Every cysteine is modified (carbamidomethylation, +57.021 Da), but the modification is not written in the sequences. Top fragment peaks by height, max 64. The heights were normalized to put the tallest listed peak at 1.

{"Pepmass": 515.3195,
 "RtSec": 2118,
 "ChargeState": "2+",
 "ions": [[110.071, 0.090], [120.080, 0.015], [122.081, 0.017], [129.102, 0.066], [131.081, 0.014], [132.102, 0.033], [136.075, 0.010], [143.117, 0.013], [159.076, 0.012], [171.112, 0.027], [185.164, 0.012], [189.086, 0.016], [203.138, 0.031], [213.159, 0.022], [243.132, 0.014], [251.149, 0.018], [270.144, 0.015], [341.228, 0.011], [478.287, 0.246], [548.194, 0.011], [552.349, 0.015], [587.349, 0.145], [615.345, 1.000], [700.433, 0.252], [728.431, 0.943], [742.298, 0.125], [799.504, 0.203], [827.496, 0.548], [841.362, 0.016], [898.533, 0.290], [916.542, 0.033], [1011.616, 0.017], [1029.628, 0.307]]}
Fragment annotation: 132.102 y1 | 203.138 y2 | 552.349 y5 | 341.228 b3 | 478.287 b4 | 615.345 b5 | 728.431 b6 | 827.496 b7 | 898.533 b8 | 587.349 a5 | 700.433 a6 | 799.504 a7 | 1029.628 precursor | 143.117 internal VA-CO | 171.112 internal VA | 185.164 internal LV-CO | 213.159 internal LV | 251.149 internal HL | 110.071 imm(H)
Proposed peptides:
1. RLAHHLVAL | almost certain, 99%
Calculated mass: 1028.6243 Da
Backbone bonds with an ion: 6 of 8
Protein: DNA replication licensing factor MCM4 (MCM4, P33991)
Measured neutral mass: 1028.624 Da
Residues the ladder does not order: R1-A3

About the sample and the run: The sample: organism: Homo sapiens infected with Mycobacterium bovis BCG; strain: THP-1; material: macrophage-like cells (PMA-differentiated); treatment: infection with BCG-GFP; extract: HLA class I-bound peptides (W6/32 immunoprecipitation); fraction: pooled odd HPLC fractions. Keep in mind that nobody digested this sample with a protease before measuring it. MS used: Orbitrap Fusion Lumos.